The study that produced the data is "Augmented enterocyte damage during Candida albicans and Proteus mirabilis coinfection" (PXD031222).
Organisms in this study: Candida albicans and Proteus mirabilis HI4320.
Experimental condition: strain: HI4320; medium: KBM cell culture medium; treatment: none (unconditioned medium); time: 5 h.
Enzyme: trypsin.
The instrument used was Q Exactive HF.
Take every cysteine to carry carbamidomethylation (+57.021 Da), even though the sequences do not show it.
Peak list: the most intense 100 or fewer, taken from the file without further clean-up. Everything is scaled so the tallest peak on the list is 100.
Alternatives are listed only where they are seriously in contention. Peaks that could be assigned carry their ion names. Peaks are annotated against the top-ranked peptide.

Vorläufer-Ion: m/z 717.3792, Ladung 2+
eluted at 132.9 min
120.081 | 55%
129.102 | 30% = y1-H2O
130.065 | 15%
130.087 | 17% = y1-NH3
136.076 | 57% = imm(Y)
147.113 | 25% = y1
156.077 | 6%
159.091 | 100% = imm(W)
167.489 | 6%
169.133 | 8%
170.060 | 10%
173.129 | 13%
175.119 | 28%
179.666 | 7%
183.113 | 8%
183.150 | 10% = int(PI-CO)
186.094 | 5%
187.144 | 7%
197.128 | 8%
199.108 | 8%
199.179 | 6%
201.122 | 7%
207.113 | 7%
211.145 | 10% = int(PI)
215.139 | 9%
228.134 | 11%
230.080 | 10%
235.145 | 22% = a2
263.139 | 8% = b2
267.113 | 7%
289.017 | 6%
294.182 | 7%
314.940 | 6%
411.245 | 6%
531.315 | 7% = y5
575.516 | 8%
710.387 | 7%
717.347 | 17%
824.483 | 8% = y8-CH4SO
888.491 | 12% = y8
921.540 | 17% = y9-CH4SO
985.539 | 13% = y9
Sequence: YVWPPIM(+15.99)AAIEK, 90%
Modified residues: oxidation on M7
Calculated monoisotopic mass: 1432.7425 Da
Mass error: +1.0 ppm
Matched intensity: 53%
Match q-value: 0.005
Stretches of unproven order: Y1-V2, P5-M7, A8-E11